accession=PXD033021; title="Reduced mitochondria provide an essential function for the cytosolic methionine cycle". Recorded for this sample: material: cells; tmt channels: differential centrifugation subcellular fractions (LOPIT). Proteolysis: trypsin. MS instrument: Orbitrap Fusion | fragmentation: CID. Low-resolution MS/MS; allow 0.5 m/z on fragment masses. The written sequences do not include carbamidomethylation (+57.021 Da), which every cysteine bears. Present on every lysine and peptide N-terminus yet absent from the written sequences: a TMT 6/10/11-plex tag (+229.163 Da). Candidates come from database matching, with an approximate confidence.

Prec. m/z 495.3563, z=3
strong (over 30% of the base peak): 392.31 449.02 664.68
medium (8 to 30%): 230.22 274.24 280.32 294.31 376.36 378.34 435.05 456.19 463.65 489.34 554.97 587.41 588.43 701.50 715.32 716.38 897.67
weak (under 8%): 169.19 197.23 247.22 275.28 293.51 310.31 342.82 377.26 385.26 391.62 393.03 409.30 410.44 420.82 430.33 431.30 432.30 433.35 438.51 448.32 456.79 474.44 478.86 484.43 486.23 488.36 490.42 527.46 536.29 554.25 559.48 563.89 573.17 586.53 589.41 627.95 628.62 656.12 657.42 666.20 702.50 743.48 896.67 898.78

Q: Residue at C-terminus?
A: The residue is lysine (K).

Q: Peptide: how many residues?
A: The peptide has 7 residues.

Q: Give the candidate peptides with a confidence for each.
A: {"KPVIVLK": 0.99}

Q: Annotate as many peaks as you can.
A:
b1 2+ 294.31
y1 376.36
y1 iso1 377.26
b3 2+ 392.31
b4 2+ 449.02
y2 489.34
y2 iso1 490.42
b6 2+ 554.97
a1 559.48
b1 587.41
y3 588.43
y3 iso1 589.41
y4 701.50
y4 iso1 702.50
b4 896.67
y6 897.67
y6 iso1 898.78

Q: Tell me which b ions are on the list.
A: b1, b3, b4 and b6.

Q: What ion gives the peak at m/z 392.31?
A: The peak at m/z 392.31 comes from b3 2+, that is, the first 3 residues (KPV), charge 2+.

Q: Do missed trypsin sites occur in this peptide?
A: No site was missed.

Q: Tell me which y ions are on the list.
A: y1, y2, y3, y4 and y6.